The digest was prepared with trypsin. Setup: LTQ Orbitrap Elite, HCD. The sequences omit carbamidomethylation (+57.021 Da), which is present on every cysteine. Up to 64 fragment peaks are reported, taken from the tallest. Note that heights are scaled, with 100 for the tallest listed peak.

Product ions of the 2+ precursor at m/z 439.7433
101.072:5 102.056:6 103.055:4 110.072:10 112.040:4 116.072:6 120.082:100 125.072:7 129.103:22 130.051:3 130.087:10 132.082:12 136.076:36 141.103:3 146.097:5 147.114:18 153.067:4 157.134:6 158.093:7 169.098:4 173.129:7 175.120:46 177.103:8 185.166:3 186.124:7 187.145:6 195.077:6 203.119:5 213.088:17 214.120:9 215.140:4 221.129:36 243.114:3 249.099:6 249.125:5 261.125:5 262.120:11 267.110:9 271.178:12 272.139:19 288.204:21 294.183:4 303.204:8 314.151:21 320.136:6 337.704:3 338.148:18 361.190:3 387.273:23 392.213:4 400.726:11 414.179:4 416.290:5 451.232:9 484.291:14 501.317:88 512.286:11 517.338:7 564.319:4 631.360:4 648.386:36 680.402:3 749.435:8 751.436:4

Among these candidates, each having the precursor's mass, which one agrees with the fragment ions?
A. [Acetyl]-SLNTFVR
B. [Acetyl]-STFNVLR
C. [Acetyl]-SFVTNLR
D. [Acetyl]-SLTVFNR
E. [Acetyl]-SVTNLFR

The answer is B, [Acetyl]-STFNVLR. Matched b and y ions stand at 3 for A, 7 for B, 4 for C, 3 for D and 3 for E.

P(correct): 99%
Matched peaks:
  102.056 a1
  120.082 immonium F
  130.051 b1
  158.093 y1-NH3
  175.120 y1
  186.124 NV-CO internal
  213.088 b2-H2O
  214.120 NV internal
  221.129 TF-CO internal
  249.125 TF internal
  262.120 FN internal
  271.178 y2-NH3
  288.204 y2
  361.190 FNV internal
  387.273 y3
  484.291 y4-NH3
  501.317 y4
  631.360 y5-NH3
  648.386 y5
  749.435 y6